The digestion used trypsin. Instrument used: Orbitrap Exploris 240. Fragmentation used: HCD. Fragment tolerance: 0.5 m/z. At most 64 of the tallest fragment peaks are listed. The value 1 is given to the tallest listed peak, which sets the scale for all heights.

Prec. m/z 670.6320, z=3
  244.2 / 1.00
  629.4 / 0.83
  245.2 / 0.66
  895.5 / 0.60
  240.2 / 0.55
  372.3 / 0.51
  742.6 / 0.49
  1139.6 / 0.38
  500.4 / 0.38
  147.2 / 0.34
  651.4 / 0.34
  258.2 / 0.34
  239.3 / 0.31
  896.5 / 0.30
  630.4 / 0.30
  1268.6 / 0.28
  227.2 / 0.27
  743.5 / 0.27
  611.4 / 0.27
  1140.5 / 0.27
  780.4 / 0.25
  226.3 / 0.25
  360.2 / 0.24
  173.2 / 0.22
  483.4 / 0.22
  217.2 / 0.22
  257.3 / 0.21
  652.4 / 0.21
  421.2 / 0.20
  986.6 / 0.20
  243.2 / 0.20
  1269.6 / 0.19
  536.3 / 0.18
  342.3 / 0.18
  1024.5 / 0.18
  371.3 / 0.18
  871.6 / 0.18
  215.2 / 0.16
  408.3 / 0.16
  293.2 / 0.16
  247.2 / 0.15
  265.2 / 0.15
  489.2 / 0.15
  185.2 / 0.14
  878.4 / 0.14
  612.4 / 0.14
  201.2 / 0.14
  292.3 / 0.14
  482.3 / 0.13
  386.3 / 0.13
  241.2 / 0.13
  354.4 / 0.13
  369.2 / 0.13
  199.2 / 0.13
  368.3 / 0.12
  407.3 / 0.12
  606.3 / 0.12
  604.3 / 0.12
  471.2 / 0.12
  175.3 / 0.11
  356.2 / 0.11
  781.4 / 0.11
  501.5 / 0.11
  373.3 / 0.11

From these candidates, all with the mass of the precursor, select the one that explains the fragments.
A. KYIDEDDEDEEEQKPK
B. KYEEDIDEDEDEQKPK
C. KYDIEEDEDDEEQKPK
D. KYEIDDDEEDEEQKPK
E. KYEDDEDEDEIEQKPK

KYEDDEDEDEIEQKPK, option E. Match counts for b and y ions: 7 for A, 7 for B, 7 for C, 8 for D and 18 for E.

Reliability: near certain
Assigned peaks: 147.2 -> y1, 244.2 -> y2, 372.3 -> y3, 500.4 -> y4, 629.4 -> y5, 742.6 -> y6, 871.6 -> y7, 986.6 -> y8, 292.3 -> b2, 421.2 -> b3, 536.3 -> b4, 651.4 -> b5, 780.4 -> b6, 895.5 -> b7, 1024.5 -> b8, 1139.6 -> b9, 1268.6 -> b10, 226.3 -> y2-H2O, 227.2 -> y2-NH3, 354.4 -> y3-H2O, 483.4 -> y4-NH3, 611.4 -> y5-H2O, 878.4 -> b7-NH3, 373.3 -> y3 isotope, 501.5 -> y4 isotope, 630.4 -> y5 isotope, 743.5 -> y6 isotope, 781.4 -> b6 isotope, 896.5 -> b7 isotope, 1140.5 -> b9 isotope, 1269.6 -> b10 isotope